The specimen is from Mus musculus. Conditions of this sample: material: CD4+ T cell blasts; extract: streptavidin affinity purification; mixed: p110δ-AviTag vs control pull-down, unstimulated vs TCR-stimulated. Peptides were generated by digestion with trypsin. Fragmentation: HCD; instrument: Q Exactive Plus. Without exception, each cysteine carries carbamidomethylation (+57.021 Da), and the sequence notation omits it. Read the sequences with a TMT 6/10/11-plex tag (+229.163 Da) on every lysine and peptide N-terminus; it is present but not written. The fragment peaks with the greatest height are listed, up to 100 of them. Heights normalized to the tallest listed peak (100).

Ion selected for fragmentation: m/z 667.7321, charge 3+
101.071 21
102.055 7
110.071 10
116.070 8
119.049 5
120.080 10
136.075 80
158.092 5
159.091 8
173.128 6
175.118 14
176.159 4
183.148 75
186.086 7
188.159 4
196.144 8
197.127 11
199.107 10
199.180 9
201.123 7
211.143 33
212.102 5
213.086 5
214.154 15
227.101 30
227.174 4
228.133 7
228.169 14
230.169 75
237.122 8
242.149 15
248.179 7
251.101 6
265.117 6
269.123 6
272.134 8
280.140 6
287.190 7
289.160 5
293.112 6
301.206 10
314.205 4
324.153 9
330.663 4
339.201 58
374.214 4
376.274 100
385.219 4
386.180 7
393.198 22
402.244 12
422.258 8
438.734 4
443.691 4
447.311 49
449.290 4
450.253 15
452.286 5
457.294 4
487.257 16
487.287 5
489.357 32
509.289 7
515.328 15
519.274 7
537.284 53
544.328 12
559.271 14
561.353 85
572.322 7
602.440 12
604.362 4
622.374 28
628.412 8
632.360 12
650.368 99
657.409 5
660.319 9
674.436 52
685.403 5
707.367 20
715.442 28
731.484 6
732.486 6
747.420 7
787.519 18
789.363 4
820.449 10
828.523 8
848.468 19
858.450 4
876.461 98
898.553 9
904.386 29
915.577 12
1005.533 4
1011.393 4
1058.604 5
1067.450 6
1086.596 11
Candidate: GYSLPEPIQLLNAK
Match confidence: 99%
Calculated mass: 2000.1712 Da
Precursor mass error: +1.6 ppm
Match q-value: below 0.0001
Protein match: Bifunctional ligase/repressor BirA (birA, P06709)
Location: 57-70
Taxon: Escherichia coli
Measured neutral mass: 2000.174 Da
Order not shown by the fragments: P7-I8
Fragment assignments: {"y1 +K": 376.274, "y2 +A": 447.311, "y3 +N": 561.353, "y4 +L": 674.436, "y5 +L": 787.519, "y6 +Q": 915.577, "b1 +G": 287.190, "b2 +Y": 450.253, "b3 +S": 537.284, "b4 +L": 650.368, "b5 +P": 747.420, "b6 +E": 876.461, "b8 +PI": 1086.596, "y3-NH3": 544.328, "y4-NH3": 657.409, "y6-NH3": 898.553, "b3-H2O": 519.274, "b4-H2O": 632.360, "b6-H2O": 858.450, "a2": 422.258, "a3": 509.289, "a4": 622.374, "a6": 848.468, "a8": 1058.604, "int NA-CO": 158.092, "int SL-CO": 173.128, "int LP-CO": 183.148, "int NA": 186.086, "int PE-CO": 199.107, "int LL-CO": 199.180, "int SL": 201.123, "int LP": 211.143, "int IQ-CO": 214.154, "int PE": 227.101, "int LL": 227.174, "int LN": 228.133, "int IQ": 242.149, "int YS": 251.101, "int PEP": 324.153, "int PIQ": 339.201, "int PIQL": 452.286, "Q immonium": 101.071, "E immonium": 102.055, "Y immonium": 136.075, "cleaved tag": 230.169}